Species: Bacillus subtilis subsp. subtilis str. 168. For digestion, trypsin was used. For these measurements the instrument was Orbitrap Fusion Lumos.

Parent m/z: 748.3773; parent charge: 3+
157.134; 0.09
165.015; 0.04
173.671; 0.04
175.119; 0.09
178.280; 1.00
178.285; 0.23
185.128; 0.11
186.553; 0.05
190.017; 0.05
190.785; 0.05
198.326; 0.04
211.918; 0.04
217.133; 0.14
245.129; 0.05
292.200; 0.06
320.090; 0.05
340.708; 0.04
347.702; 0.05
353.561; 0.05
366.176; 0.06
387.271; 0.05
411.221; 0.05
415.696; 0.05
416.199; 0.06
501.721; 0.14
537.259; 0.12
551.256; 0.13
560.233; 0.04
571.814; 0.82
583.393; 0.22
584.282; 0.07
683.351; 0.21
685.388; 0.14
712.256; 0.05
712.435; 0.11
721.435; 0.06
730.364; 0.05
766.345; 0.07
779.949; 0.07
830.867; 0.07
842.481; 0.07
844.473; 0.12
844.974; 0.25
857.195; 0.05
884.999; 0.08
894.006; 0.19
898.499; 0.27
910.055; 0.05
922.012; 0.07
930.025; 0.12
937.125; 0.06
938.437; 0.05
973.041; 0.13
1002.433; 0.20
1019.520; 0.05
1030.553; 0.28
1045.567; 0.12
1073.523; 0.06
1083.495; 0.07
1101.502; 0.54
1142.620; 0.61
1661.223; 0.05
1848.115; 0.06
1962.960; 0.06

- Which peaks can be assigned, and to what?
    175.119 y(1)
  387.271 y(3)
  583.393 y(5)
  292.200 y(5)++
  712.435 y(6)
  898.499 y(8)
  1045.567 y(9)
  1142.620 y(10)
  571.814 y(10)++
  366.176 b(3)
  584.282 b(5)
  683.351 b(6)
  415.696 b(7)++
  1002.433 b(9)
  501.721 b(9)++
  1101.502 b(10)
  551.256 b(10)++
  766.345 b(14)++
  830.867 b(15)++
  938.437 b(9)-CH4SO
  1083.495 b(10)-H2O
  217.133 internal-PF-CO
  245.129 internal-PF
  320.090 internal-M[+15.9949]GD
  560.233 internal-PFGEE

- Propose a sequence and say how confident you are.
  EHVAFVM[+15.9949]GDVPFGEEPVLVR (confidence 0.98)

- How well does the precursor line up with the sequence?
  The error is +0.4 ppm relative to the theoretical m/z of 748.3770.

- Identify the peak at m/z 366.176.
  m/z 366.176 represents b(3), namely the first 3 residues (EHV), charge 1+.

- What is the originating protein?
  Riboflavin biosynthesis protein RibBA (ribBA, P17620), residues 232 to 251.